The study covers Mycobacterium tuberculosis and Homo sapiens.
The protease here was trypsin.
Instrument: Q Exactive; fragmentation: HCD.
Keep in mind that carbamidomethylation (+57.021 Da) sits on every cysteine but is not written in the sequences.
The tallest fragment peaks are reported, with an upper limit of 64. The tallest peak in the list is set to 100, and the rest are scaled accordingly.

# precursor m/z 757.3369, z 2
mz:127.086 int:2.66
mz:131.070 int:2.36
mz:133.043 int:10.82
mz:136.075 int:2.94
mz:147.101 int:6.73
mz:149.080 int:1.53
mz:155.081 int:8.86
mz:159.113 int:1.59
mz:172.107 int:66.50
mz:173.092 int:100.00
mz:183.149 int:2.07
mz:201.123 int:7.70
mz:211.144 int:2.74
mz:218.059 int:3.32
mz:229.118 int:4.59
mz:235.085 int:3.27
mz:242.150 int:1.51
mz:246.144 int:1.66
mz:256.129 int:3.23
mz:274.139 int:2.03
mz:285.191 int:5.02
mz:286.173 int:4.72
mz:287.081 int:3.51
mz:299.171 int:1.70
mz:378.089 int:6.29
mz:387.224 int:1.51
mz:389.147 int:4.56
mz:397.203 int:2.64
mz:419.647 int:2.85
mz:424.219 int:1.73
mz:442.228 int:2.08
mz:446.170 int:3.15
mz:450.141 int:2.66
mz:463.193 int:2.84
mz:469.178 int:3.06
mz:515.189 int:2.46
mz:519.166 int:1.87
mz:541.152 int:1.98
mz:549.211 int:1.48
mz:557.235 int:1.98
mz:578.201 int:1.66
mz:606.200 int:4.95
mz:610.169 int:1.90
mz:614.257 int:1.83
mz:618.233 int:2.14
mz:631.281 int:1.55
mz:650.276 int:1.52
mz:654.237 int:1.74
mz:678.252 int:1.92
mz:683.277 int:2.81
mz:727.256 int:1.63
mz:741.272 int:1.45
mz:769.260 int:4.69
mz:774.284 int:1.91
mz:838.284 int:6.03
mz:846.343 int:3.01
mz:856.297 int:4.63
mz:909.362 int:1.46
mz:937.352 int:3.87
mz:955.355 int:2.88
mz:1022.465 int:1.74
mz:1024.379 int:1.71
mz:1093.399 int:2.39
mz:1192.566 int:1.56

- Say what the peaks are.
  y2 +PG at 173.092 | y3 +L at 286.173 | b2 +DL at 229.118 | b3 +C at 389.147 | b4 +G at 446.170 | b5 +C at 606.200 | b6 +Y at 769.260 | b7 +S at 856.297 | b8 +V at 955.355 | y2-H2O at 155.081 | b7-H2O at 838.284 | b8-H2O at 937.352 | b9-H2O at 1024.379 | a2 at 201.123 | a5 at 578.201 | a6 at 741.272 | int(LP-CO) at 183.149 | int(LP) at 211.144 | int(CG) at 218.059 | int(SVS-H2O) at 256.129 | int(SVS) at 274.139 | int(CGC) at 378.089 | int(SSVL) at 387.224 | int(CGCY) at 541.152 | imm(C(cam)) at 133.043 | imm(Y) at 136.075

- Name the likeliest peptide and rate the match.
  DLCGCYSVSSVLPG [near certain]

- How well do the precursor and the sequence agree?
  The error is +0.3 ppm, given a calculated m/z of 757.3367.

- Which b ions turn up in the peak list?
  b2, b3, b4, b5, b6, b7 and b8.

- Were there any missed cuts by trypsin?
  None present.

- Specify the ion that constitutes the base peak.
  The ion y2 gives the peak at m/z 173.092; it corresponds to the last 2 residues (PG), charge 1+.